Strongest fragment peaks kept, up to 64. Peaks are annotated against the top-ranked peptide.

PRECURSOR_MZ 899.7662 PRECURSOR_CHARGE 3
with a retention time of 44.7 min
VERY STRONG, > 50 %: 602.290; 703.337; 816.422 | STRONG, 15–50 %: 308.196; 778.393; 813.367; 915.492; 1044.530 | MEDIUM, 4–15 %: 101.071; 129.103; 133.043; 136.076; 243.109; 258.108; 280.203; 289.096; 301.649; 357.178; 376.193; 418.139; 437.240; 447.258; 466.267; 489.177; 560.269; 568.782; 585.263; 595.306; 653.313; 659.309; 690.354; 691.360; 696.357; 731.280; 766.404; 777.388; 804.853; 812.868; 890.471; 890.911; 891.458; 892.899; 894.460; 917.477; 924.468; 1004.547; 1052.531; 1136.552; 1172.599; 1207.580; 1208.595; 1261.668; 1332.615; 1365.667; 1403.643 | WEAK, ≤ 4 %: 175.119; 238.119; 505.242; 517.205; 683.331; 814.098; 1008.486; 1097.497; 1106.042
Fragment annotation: 175.12 is y1 | 376.19 is y3 | 505.24 is y4 | 602.29 is y5 | 301.65 is y5++ | 703.34 is y6 | 816.42 is y7 | 915.49 is y8 | 1044.53 is y9 | 1172.60 is y10 | 1332.62 is y11 | 466.27 is b5 | 595.31 is b6 | 696.36 is b7 | 924.47 is b9 | 1052.53 is b10 | 1365.67 is b13 | 585.26 is y5-NH3 | 238.12 is b3-H2O | 243.11 is internal-QN | 258.11 is internal-QE | 289.10 is internal-C(+57.02)Q | 308.20 is internal-PPI | 357.18 is internal-DLQ | 418.14 is internal-C(+57.02)QE | 437.24 is internal-PPIE | 489.18 is internal-AC(+57.02)QE | 517.21 is internal-C(+57.02)QEV | 653.31 is internal-PPIETD | 101.07 is Imm-Q | 133.04 is Imm-C(cam)
Possible identities:
1) ASPPIETDLQNQAC(+57.02)QEVLTPENSR (prob. 99%)
Chemical formula: C111H181N33O43S; Calculated mass: 2696.2712 Da; Precursor error: +2.1 ppm; Explained intensity: 67%; Bonds covered: 15 of 23; From protein: RNA-binding protein 20 (RBM20, Q5T481); Position in protein: 1086-1109; Species: Homo sapiens; Neutral mass: 2696.277 Da; Stretches of unproven order: A1-I5, D8-L9, N11-A13, N22-S23

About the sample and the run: The sample was obtained from Homo sapiens. The sample: strain: HEK293T; medium: DMEM with 10% fetal calf serum and 2 mM glutamine; method: Q Exactive, HCD, label-free. Cleavage enzyme: trypsin. How were the ions fragmented? By HCD.